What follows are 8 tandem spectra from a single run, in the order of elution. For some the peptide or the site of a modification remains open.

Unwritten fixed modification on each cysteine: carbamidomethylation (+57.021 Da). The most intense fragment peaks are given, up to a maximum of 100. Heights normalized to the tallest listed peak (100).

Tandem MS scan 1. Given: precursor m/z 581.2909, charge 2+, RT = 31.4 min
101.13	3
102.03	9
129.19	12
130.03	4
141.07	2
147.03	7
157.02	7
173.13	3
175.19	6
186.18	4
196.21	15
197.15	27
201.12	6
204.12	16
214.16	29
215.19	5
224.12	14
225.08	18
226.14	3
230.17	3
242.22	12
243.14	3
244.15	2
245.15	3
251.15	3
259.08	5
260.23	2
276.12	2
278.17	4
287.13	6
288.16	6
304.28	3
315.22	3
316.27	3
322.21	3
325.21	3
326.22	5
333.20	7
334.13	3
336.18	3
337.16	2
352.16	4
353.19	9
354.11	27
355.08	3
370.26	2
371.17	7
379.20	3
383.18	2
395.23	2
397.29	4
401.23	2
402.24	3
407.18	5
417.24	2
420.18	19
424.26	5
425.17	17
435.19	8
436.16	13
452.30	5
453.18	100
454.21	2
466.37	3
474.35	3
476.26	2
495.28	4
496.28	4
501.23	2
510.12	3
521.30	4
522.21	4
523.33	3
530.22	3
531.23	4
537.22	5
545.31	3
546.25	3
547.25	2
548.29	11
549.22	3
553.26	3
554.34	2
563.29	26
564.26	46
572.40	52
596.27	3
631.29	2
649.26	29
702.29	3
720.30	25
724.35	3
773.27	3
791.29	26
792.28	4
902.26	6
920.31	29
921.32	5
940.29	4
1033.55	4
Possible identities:
1. QLEAATQSEGK	0.99
Molecular formula: C47H80N14O20
Calculated monoisotopic mass: 1160.5673 Da
Share of listed intensity explained: 47%
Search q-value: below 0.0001
Measured neutral mass: 1160.567 Da
Peaks accounted for: 572.40 = parent-H2O++, 920.31 = y9, 214.16 = a2, 649.26 = y6, 354.11 = b3-NH3, 791.29 = y8, 720.30 = y7, 420.18 = y4, 225.08 = b2-NH3, 425.17 = b4-NH3, 204.12 = y2, 224.12 = b2-H2O, 242.22 = b2, 548.29 = y5, 353.19 = b3-H2O, 333.20 = y3, 371.17 = b3, 147.03 = y1, 424.26 = b4-H2O, 921.32 = y9 M+1, 792.28 = y8 M+1, 531.23 = y5-NH3, 1033.55 = y10, 495.28 = b5-H2O, 355.08 = b3-NH3 M+1, 724.35 = b7-H2O, 530.22 = y5-H2O, 549.22 = y5 M+1, 702.29 = y7-H2O, 101.13 = a1, 596.27 = b6-H2O, 631.29 = y6-H2O

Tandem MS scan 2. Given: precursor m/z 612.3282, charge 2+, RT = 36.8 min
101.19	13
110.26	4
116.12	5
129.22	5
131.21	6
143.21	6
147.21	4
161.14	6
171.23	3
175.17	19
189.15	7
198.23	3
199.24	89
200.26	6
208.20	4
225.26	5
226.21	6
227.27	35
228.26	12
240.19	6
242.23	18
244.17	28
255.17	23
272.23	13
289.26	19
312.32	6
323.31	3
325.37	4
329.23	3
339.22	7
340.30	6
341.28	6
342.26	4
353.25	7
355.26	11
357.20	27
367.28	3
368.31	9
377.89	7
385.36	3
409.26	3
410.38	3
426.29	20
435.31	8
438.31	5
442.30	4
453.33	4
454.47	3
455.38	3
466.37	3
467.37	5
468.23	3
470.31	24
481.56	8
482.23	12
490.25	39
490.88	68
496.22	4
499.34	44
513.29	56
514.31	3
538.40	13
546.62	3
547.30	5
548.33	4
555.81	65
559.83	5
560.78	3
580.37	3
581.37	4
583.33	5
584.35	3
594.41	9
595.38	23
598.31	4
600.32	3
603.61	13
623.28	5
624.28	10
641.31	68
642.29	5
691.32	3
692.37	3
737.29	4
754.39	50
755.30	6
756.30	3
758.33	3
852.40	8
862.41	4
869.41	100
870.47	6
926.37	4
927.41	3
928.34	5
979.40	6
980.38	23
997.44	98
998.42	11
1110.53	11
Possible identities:
1. ILQDIQSHNR	0.99
Molecular formula: C51H86N18O17
Calculated monoisotopic mass: 1222.6418 Da
Share of listed intensity explained: 62%
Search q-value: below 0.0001
Measured neutral mass: 1222.642 Da
Peaks accounted for: 869.41 = y7, 997.44 = y8, 199.24 = a2, 641.31 = y5, 555.81 = y9++, 513.29 = y4, 754.39 = y6, 499.34 = y8++, 490.25 = y8-H2O++, 227.27 = b2, 470.31 = b4, 426.29 = y3, 175.17 = y1, 289.26 = y2, 603.61 = parent-H2O++, 272.23 = y2-NH3, 998.42 = y8 M+1, 355.26 = b3, 1110.53 = y9, 624.28 = y5-NH3, 435.31 = y7++, 852.40 = y7-NH3, 755.30 = y6 M+1, 870.47 = y7 M+1, 623.28 = y5-H2O, 642.29 = y5 M+1, 583.33 = b5, 442.30 = a4, 496.22 = y4-NH3, 453.33 = b4-NH3, 514.31 = y4 M+1, 409.26 = y3-NH3

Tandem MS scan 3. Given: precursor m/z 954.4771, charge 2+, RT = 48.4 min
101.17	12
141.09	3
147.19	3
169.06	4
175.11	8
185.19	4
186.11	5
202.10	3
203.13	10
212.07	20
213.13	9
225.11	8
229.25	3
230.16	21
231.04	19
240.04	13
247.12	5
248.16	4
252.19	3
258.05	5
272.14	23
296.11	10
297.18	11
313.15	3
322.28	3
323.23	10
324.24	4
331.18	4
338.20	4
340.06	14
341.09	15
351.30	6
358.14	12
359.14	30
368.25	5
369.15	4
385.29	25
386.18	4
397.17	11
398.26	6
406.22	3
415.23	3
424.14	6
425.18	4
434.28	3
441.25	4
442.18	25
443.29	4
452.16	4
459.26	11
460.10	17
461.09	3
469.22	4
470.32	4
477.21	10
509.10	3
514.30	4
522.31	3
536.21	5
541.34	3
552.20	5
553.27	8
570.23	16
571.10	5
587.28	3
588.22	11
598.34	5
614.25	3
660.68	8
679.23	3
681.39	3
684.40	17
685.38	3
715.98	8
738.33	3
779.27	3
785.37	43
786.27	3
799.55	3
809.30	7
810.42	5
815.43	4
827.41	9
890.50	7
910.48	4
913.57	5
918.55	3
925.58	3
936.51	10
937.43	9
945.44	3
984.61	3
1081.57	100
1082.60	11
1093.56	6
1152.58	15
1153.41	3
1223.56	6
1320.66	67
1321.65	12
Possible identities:
1. TEQTQPAAPAQPTSDIPR	0.99
Molecular formula: C80H130N24O30
Calculated monoisotopic mass: 1906.9385 Da
Share of listed intensity explained: 56%
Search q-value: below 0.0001
Measured neutral mass: 1906.940 Da
Peaks accounted for: 1081.57 = y10, 1320.66 = y13, 785.37 = y7, 359.14 = b3, 442.18 = b4-H2O, 385.29 = y3, 272.14 = y2, 231.04 = b2, 460.10 = b4, 570.23 = b5-H2O or y5-NH3, 341.09 = b3-H2O, 1152.58 = y11, 1321.65 = b13, 588.22 = b5, 1082.60 = y10 M+1, 203.13 = a2, 827.41 = b8, 175.11 = y1, 715.98 = y14-H2O++, 809.30 = b8-H2O, 1223.56 = y12, 368.25 = y3-NH3, 913.57 = y8, 386.18 = y3 M+1, 331.18 = a3, 786.27 = y7 M+1, 945.44 = parent-H2O++, 461.09 = b4 M+1, 738.33 = b7-H2O, 587.28 = y5, 541.34 = y10++, 984.61 = y9, 1153.41 = y11 M+1

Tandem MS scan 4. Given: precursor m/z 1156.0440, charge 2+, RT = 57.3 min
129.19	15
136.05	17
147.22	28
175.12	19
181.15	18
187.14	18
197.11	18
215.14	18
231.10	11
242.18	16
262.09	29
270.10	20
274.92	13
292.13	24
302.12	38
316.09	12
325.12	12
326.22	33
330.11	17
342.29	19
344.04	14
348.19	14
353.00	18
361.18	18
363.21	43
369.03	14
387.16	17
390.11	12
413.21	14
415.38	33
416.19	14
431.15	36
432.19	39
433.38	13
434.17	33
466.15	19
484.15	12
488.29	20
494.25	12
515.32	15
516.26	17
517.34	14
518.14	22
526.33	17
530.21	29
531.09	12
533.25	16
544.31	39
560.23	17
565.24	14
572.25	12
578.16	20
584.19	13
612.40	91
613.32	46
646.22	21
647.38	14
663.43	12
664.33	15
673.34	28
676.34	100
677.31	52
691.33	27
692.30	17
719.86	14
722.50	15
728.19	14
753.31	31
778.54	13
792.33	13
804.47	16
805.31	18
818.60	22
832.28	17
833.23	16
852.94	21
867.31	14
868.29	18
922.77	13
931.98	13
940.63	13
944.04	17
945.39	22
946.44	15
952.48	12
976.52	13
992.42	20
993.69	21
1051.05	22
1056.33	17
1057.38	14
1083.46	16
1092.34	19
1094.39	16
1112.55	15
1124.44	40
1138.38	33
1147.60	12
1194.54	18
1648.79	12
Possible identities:
1. ITEAEFLWQHHQDPM(+15.99)AVDK	0.99
Molecular formula: C103H151N27O32S
Calculated monoisotopic mass: 2310.0739 Da
Share of listed intensity explained: 31%
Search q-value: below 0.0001
Measured neutral mass: 2310.073 Da
Peaks accounted for: 676.34 = y6, 677.31 = y6 M+1, 432.19 = y4, 544.31 = b5, 326.22 = b3-H2O, 415.38 = b4, 262.09 = y2, 147.22 = y1, 673.34 = b6-H2O, 691.33 = b6, 187.14 = a2, 361.18 = y3, 197.11 = b2-H2O, 215.14 = b2, 516.26 = a5, 526.33 = b5-H2O, 387.16 = a4, 1056.33 = y9, 804.47 = b7, 129.19 = y1-H2O, 344.04 = b3, 1057.38 = y9 M+1, 433.38 = y4 M+1, 316.09 = a3, 663.43 = a6

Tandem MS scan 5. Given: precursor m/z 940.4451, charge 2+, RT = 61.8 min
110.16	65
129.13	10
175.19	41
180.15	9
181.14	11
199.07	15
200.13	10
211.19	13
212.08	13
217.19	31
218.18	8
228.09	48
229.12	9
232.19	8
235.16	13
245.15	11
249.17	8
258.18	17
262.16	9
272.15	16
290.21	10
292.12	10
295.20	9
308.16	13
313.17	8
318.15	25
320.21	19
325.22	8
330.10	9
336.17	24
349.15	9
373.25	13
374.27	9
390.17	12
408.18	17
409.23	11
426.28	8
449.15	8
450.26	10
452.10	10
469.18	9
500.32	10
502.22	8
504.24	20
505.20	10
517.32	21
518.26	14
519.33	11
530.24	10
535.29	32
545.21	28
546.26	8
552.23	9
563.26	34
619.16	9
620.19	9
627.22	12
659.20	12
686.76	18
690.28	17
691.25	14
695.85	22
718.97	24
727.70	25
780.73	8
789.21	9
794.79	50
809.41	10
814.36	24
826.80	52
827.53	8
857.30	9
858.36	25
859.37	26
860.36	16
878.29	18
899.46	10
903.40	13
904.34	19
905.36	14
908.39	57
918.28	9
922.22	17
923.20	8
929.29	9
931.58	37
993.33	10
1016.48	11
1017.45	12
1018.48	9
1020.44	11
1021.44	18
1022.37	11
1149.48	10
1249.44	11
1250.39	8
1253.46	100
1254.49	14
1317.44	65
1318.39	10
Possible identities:
1. LNPTHPNIDYVM(+15.99)YMR	0.95
Molecular formula: C83H126N22O24S2
Calculated monoisotopic mass: 1878.8757 Da
Share of listed intensity explained: 29%
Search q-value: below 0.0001
Measured neutral mass: 1878.876 Da
Peaks accounted for: 1317.44 = y10, 110.16 = imm H, 826.80 = y13++, 228.09 = b2, 175.19 = y1, 931.58 = parent-H2O++, 563.26 = b5, 535.29 = a5, 545.21 = b5-H2O, 878.29 = y6, 408.18 = b4-H2O, 308.16 = b3-NH3, 211.19 = b2-NH3, 1318.39 = y10 M+1, 993.33 = y7, 469.18 = y3, 325.22 = b3, 426.28 = b4

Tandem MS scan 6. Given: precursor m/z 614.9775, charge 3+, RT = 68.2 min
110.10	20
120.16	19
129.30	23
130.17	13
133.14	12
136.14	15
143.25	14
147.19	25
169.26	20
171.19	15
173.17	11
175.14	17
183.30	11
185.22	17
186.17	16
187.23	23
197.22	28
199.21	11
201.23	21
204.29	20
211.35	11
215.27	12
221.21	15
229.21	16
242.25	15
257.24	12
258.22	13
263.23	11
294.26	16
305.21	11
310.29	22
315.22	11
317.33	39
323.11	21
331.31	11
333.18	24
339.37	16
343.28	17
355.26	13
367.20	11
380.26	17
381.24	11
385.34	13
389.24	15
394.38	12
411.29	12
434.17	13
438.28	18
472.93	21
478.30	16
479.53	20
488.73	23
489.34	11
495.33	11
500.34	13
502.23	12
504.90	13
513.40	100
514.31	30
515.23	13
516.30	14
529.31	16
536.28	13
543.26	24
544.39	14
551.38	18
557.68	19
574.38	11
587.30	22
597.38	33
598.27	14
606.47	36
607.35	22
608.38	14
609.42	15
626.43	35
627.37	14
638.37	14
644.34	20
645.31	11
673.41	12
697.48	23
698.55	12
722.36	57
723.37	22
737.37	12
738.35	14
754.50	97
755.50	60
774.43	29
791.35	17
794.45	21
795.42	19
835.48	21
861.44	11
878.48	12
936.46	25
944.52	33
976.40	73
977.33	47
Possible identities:
1. NAHGYTCGDIGALPVLGK	0.99
Molecular formula: C80H127N23O25S
Calculated monoisotopic mass: 1841.9094 Da
Share of listed intensity explained: 36%
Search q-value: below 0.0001
Measured neutral mass: 1841.911 Da
Peaks accounted for: 513.40 = y5, 754.50 = y8, 976.40 = b9, 755.50 = y8 M+1, 977.33 = b9 M+1, 317.33 = y3, 626.43 = y6, 514.31 = y5 M+1, 147.19 = y1, 543.26 = b5, 697.48 = y7, 488.73 = b9++, 323.11 = b3, 644.34 = b6, 110.10 = imm H, 380.26 = b4, 136.14 = imm Y, 627.37 = y6 M+1, 698.55 = y7 M+1, 861.44 = b8, 305.21 = b3-H2O, 495.33 = y5-H2O, 645.31 = b6 M+1

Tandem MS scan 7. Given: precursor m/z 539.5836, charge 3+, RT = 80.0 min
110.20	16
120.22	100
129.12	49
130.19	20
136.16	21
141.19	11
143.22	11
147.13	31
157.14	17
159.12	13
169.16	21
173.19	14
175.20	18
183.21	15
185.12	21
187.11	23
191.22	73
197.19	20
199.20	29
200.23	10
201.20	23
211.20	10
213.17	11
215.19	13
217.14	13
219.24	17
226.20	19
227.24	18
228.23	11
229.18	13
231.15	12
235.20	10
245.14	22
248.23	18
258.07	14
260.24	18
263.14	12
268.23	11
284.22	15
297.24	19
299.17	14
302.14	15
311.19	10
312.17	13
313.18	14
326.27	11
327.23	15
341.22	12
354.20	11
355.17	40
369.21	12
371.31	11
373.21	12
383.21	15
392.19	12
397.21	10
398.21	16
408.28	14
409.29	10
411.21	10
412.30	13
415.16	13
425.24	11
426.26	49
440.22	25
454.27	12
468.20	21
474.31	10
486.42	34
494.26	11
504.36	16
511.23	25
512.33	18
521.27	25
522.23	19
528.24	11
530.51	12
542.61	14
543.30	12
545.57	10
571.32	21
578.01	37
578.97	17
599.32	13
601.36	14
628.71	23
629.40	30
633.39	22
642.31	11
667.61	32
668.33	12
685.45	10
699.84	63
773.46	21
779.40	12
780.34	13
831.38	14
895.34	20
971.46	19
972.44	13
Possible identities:
1. AFDEMKDIEM(+15.99)MIK	0.50
2. AFDEMKDIEMM(+15.99)IK	0.25
3. AFDEM(+15.99)KDIEMMIK	0.25
The fragments leave the site open.
Measured neutral mass: 1615.729 Da
Peaks accounted for (best match): 120.22 = imm F, 191.22 = a2, 699.84 = y11++, 129.12 = y1-H2O, 578.01 = y9++, 667.61 = y5, 147.13 = y1, 773.46 = y12++, 895.34 = y7, 260.24 = y2, 219.24 = b2, 780.34 = y6, 642.31 = y10++

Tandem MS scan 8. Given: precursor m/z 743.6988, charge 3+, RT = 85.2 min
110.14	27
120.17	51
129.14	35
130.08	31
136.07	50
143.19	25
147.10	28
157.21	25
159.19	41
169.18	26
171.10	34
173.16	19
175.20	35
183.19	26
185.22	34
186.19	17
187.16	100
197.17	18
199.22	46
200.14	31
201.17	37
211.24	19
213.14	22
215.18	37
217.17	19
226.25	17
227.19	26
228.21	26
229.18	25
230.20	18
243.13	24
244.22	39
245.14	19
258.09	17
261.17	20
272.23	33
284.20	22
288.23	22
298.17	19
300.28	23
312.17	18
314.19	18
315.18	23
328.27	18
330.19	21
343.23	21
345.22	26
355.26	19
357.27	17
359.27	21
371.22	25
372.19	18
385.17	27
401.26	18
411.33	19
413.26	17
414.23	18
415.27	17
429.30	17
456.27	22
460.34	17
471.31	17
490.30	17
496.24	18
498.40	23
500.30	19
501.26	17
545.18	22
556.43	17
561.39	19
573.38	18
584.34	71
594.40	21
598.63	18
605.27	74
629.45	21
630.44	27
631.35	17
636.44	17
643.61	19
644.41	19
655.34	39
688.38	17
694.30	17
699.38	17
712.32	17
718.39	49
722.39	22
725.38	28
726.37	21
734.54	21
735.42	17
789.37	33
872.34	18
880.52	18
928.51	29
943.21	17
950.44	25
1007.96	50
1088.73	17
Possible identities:
1. DALNSGETAALEEWSAPIQAR	0.95
Molecular formula: C95H149N27O35
Calculated monoisotopic mass: 2228.0709 Da
Share of listed intensity explained: 17%
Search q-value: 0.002
Measured neutral mass: 2228.075 Da
Peaks accounted for: 187.16 = b2, 584.34 = y5, 159.19 = imm W, 244.22 = y4++, 655.34 = y6, 175.20 = y1, 272.23 = a3, 928.51 = y8, 300.28 = b3, 414.23 = b4

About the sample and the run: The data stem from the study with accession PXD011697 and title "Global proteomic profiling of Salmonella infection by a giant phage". Taxon: Salmonella phage SPN3US. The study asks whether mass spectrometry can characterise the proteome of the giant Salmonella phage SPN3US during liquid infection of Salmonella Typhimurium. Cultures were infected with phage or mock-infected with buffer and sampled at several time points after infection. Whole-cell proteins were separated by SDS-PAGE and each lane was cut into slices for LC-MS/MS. The sample: material: cells; medium: M9CA medium with glucose. For digestion, trypsin was used. The mass spectrometer used for acquisition was Orbitrap Fusion Lumos. Fragments were measured at unit resolution, so match them within 0.5 m/z.